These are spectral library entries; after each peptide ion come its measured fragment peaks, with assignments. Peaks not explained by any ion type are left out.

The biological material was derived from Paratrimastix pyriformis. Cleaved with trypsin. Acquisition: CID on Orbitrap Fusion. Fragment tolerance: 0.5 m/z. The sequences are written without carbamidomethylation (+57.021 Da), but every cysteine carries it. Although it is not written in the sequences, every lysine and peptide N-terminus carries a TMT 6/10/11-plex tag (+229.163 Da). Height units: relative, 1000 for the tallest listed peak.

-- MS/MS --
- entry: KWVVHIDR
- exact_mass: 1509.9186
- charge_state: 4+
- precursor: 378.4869
#Mass	abundance	annotation
486.56	1000	b4^2+
436.98	686	b3^2+
403.35	406	y3
270.88	261	y4^2+
555.13	236	b5^2+
540.22	147	y4
290.25	141	y2
175.14	135	y1
404.36	105	y3 iso1
541.22	67	y4 iso1
320.24	48	y5^2+
Estimated confidence: very strong, 98%

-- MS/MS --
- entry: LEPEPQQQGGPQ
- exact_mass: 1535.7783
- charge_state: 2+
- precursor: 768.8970
#Mass	abundance	annotation
698.39	1000	b4
1293.78	910	b10
839.39	885	y8
1179.67	613	b8
472.23	571	b2
1065.69	522	y10
1051.58	479	b7
244.12	346	y2
923.50	302	b6
486.25	298	y5
1236.76	295	b9
759.97	279	prec-H2O^2+
358.11	274	y4
614.22	168	y6
343.41	120	b1
1194.63	102	y11
301.20	98	y3
473.11	86	b2 iso1
822.38	76	y8-NH3
468.26	70	y5-H2O
699.49	68	b4 iso1
1180.49	65	b8 iso1
840.57	62	y8 iso1
1294.80	58	b10 iso1
1276.76	48	b10-NH3
444.14	46	a2
597.19	44	y6-NH3
1048.58	42	y10-NH3
1047.44	38	y10-H2O
Estimated confidence: very strong, 99%